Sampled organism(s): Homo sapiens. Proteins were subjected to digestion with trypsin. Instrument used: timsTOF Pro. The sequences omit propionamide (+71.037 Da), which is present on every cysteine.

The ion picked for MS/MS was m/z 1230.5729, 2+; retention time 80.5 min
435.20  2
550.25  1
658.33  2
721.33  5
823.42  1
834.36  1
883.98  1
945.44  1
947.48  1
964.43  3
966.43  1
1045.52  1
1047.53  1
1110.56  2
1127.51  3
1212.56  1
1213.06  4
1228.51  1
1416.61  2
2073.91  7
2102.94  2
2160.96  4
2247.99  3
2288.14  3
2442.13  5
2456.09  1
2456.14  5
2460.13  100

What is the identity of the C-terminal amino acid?
R = arginine.

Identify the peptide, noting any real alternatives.
1) LVSSPCCIVTSTYGWTANMER: 99%

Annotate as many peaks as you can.
435.20 [y3], 721.33 [y6], 964.43 [y8], 1127.51 [y9], 1416.61 [y12], 2073.91 [y17], 2160.96 [y18], 2247.99 [y19], 658.33 [b6], 945.44 [b8], 2460.13 [p]

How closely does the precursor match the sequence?
Using the theoretical m/z of 1230.5714, one obtains an error of +1.2 ppm.

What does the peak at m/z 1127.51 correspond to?
That's y9 at m/z 1127.51, in other words the last 9 residues (YGWTANMER), charge 1+.